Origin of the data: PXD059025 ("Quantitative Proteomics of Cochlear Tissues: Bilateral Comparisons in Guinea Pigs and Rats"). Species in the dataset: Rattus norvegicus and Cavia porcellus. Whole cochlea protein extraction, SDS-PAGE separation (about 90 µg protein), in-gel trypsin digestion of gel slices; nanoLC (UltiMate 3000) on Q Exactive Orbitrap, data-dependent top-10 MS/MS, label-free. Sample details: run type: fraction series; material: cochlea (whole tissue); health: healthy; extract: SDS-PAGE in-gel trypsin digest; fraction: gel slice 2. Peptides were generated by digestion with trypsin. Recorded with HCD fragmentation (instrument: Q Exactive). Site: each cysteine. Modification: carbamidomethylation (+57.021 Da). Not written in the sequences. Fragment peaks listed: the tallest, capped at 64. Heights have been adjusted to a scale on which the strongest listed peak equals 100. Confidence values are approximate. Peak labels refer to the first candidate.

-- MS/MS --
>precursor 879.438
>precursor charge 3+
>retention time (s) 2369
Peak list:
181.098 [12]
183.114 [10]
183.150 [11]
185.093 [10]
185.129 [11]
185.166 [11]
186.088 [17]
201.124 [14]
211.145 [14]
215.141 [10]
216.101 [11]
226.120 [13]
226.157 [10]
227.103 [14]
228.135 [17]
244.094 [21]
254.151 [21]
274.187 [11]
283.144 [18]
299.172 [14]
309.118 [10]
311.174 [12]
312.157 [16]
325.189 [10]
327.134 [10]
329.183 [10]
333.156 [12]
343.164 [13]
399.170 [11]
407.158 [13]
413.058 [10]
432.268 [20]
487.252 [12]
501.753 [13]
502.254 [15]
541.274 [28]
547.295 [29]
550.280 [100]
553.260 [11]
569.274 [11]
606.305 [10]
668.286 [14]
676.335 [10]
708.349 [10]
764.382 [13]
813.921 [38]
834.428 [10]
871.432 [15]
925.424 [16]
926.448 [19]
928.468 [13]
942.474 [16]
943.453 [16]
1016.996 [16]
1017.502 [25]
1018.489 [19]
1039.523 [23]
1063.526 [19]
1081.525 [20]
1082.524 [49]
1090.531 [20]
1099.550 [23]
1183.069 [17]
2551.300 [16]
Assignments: 186.088 is GQ internal; 215.141 is TL internal; 227.103 is EP internal; 244.094 is QD internal; 254.151 is b3-18; 299.172 is LGQ internal; 311.174 is b4-18; 329.183 is b4; 333.156 is GQF internal; 343.164 is QDV internal; 407.158 is YQD internal; 432.268 is y3; 501.753 is y9^2+; 502.254 is y9^2+ isotope; 541.274 is y10-18^2+; 547.295 is y4; 550.280 is y10^2+; 553.260 is PPAATD internal; 764.382 is y13^2+; 813.921 is y14^2+; 871.432 is y15^2+; 926.448 is y16-18^2+; 1016.996 is y17^2+; 1017.502 is y17^2+ isotope; 1082.524 is y10-17; 1090.531 is y18^2+; 1099.550 is y10; 1183.069 is y20^2+
Proposed peptide: GTLGQFYQDVLWEPPAATDDTRR (99%)
Modifications: none
Explained intensity: 56%
Bond coverage: 11 of 22
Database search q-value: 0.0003
Source protein: Inter-alpha-trypsin inhibitor heavy chain 4 (ITIH4, H0UTK9)
Location: 845-867
Species: Cavia porcellus
Stretches of unproven order: G1-L3, Y7-Q8, L11-E13, P15-D19, T21-R23